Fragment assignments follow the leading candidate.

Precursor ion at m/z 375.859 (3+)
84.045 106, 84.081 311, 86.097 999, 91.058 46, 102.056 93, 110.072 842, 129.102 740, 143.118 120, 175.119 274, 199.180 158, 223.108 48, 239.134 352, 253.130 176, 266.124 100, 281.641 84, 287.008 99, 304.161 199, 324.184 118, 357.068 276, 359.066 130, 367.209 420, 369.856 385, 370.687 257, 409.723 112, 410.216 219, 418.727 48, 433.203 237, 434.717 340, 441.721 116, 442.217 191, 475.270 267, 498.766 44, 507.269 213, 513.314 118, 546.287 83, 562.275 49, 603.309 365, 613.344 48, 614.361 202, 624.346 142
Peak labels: Imm-L/I at 86.097 | Imm-H at 110.072 | precursor-H2O(3+) at 369.856 | y5 at 603.309 | y8(2+) at 434.717 | Imm-K-NH3 at 84.081 | y1 at 175.119 | y6(2+) at 370.687 | y3 at 433.203 | y2 at 304.161 | b5-H2O(2+) at 253.130 | Imm-E-H2O at 84.045 | int. GAH at 266.124 | a1 at 102.056 | b6-H2O(2+) at 281.641 | y4 at 546.287 | b6-H2O at 562.275 | y9(2+) at 498.766
Candidates:
  EKGAHGLEER, possible
  EKGAHGIEER, possible
Measured neutral mass: 1124.555 Da

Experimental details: Enzyme used for proteolysis: trypsin.